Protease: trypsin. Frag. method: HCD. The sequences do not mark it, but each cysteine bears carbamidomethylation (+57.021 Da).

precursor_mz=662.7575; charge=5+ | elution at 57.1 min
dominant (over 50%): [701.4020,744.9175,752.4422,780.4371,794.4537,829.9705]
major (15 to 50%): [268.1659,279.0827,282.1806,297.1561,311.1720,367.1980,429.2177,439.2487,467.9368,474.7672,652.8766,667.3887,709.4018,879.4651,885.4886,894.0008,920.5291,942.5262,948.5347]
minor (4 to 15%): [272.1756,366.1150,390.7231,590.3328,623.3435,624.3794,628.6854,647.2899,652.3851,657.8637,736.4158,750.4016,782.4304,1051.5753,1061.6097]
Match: GDRLPLGAPALM(ox)MSPQAVSPGLVRPDLLHER
Certainty: 65%
Runners-up: GDRLPLGAPALMM(ox)SPQAVSPGLVRPDLLHER (35%)
Explained peaks, taking the likeliest candidate:
m/z 667.3887: y5
m/z 879.4651: y7
m/z 652.8766: y11²⁺
m/z 701.4020: y12²⁺
m/z 467.9368: y12³⁺
m/z 744.9175: y13²⁺
m/z 794.4537: y14²⁺
m/z 829.9705: y15²⁺
m/z 894.0008: y16²⁺
m/z 942.5262: y17²⁺
m/z 628.6854: y17³⁺
m/z 652.3851: b6
m/z 709.4018: b7
m/z 780.4371: b8
m/z 390.7231: b8²⁺
m/z 439.2487: b9²⁺
m/z 948.5347: b10
m/z 474.7672: b10²⁺
m/z 1061.6097: b11
m/z 885.4886: y16-NH3²⁺
m/z 624.3794: a6
m/z 752.4422: a8
m/z 920.5291: a10
m/z 268.1659: PLG internal
m/z 279.0827: M(ox)M internal
m/z 282.1806: PAL internal
m/z 297.1561: PQA internal
m/z 366.1150: M(ox)MS internal
m/z 429.2177: PALM(ox) internal
m/z 647.2899: PALM(ox)MS internal